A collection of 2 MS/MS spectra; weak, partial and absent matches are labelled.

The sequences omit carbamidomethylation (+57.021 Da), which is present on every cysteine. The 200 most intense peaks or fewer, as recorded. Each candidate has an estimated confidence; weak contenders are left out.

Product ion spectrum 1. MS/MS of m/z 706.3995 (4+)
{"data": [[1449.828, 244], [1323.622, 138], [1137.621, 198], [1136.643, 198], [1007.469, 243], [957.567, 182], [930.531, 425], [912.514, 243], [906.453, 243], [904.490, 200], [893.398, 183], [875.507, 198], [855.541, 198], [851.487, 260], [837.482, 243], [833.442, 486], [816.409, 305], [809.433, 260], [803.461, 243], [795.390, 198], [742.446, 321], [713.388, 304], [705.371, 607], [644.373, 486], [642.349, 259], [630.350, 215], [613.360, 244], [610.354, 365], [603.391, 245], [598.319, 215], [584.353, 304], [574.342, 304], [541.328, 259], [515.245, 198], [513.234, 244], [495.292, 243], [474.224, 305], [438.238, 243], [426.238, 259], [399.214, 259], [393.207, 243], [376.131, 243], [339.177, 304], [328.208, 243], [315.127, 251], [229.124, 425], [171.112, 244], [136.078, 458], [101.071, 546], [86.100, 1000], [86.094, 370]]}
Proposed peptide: unassigned

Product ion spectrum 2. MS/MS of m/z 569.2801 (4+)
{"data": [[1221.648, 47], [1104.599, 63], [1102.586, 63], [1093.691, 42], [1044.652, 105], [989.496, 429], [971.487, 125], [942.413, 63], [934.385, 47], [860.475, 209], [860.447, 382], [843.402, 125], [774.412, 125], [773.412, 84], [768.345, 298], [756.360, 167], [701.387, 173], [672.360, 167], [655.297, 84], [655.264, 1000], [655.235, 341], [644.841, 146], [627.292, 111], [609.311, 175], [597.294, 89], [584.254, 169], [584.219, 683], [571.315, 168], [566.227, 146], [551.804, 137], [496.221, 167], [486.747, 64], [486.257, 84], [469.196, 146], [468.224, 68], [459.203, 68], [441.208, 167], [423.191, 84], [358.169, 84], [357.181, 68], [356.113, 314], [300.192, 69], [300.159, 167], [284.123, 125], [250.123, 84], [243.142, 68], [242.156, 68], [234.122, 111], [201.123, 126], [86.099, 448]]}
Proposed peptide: no confident match

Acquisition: Sample species: Homo sapiens. Deep one-shot shotgun proteome profiling of an adult human dermal fibroblast cell line using a two-meter monolithic silica C18 capillary column without prefractionation. Triplicate measurements were merged to build a customised protein database for a project on iPS cells. Proteins were proteolysed with trypsin. Acquisition instrument: TripleTOF 5600.